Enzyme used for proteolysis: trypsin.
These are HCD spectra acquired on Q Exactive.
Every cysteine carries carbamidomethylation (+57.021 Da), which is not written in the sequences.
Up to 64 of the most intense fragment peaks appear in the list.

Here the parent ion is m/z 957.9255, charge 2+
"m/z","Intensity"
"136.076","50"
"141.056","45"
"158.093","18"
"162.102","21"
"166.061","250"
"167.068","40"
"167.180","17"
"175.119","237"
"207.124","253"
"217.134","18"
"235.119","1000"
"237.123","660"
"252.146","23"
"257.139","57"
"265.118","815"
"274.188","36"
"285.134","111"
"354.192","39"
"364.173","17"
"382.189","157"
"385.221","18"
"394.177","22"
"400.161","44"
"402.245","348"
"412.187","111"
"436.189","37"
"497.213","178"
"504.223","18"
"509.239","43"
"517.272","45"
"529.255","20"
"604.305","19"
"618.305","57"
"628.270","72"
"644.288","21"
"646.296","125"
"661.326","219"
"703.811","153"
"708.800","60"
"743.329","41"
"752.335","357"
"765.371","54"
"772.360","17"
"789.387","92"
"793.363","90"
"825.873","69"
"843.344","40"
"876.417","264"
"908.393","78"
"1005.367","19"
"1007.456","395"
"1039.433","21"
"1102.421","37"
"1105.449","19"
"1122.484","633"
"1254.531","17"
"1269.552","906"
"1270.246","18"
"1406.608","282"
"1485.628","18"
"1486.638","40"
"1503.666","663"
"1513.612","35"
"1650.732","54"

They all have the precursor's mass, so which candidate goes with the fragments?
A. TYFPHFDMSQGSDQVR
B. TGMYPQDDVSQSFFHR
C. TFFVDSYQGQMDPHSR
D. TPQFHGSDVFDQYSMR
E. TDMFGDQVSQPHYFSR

Answer: A

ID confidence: 0.99
Peak annotations: 175.119 (y1) | 274.188 (y2) | 402.245 (y3) | 517.272 (y4) | 604.305 (y5) | 661.326 (y6) | 789.387 (y7) | 876.417 (y8) | 1007.456 (y9) | 1122.484 (y10) | 1269.552 (y11) | 1406.608 (y12) | 703.811 (y12^2+) | 1503.666 (y13) | 752.335 (y13^2+) | 1650.732 (y14) | 825.873 (y14^2+) | 265.118 (b2) | 412.187 (b3) | 509.239 (b4) | 646.296 (b5) | 793.363 (b6) | 908.393 (b7) | 1039.433 (b8) | 1254.531 (b10) | 1513.612 (b13) | 158.093 (y1-17) | 385.221 (y3-17) | 772.360 (y7-17) | 1105.449 (y10-17) | 1486.638 (y13-17) | 743.329 (y13-18^2+) | 394.177 (b3-18) | 237.123 (a2) | 618.305 (a5) | 765.371 (a6) | 207.124 (int PH-28) | 235.119 (int PH) | 257.139 (int HF-28) | 285.134 (int HF) | 382.189 (int FPH) | 400.161 (int HFD) | 497.213 (int PHFD) | 529.255 (int FPHF) | 136.076 (Y immonium)